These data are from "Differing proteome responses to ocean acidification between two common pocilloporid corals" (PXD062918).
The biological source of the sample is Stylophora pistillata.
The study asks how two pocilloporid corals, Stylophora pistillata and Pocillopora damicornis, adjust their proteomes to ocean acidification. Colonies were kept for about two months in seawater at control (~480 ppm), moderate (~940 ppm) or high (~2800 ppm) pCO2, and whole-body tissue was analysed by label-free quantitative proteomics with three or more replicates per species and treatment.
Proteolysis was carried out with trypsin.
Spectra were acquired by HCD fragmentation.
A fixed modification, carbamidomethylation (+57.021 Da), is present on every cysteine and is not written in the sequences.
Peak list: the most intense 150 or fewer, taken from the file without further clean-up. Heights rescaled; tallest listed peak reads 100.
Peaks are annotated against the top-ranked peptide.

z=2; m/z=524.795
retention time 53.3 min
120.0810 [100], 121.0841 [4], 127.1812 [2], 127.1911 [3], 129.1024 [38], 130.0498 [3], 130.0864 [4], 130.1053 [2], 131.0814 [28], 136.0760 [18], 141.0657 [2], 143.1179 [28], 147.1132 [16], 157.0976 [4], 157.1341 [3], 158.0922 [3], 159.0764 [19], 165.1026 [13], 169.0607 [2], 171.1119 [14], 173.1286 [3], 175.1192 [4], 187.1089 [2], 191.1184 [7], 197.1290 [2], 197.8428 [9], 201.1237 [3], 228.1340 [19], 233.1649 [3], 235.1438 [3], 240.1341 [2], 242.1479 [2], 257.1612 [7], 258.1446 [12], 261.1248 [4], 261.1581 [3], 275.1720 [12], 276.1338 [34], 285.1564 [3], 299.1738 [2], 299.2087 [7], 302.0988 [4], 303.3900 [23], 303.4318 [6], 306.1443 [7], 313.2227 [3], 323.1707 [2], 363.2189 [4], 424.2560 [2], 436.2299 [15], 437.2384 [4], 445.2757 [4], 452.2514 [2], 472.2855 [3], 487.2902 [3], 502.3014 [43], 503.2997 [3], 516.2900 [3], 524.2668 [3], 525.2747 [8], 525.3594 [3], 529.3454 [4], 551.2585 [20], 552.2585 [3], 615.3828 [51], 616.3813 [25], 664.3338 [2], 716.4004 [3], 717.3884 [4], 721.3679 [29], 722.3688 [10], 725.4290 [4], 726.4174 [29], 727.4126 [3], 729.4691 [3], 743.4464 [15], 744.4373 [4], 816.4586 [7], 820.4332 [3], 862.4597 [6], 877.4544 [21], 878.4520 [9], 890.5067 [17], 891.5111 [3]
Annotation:
  147.1132 y(1)
  275.1720 y(2)
  445.2757 y(4)
  502.3014 y(5)
  615.3828 y(6)
  743.4464 y(7)
  890.5067 y(8)
  159.0764 b(2)
  306.1443 b(3)
  129.1024 y(1)-H2O
  130.0864 y(1)-NH3
  257.1612 y(2)-H2O
  258.1446 y(2)-NH3
  726.4174 y(7)-NH3
  141.0657 b(2)-H2O
  131.0814 a(2)
  143.1179 int. LG-CO
  171.1119 int. LG
  228.1340 int. LGG
  242.1479 int. QL
  276.1338 int. FQ
  299.1738 int. QLG
  120.0810 immonium F
  121.0841 immonium F iso1
  130.1053 y(1)-H2O iso1
  616.3813 y(6) iso1
  891.5111 y(8) iso1
ID: SAFQLGGIQK (confidence 0.99)
Formula: C47H77N13O14
Calculated monoisotopic mass: 1047.5713 Da
Bonds covered: 7 of 9
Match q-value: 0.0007
Order not shown by the fragments: S1-A2, G7-I8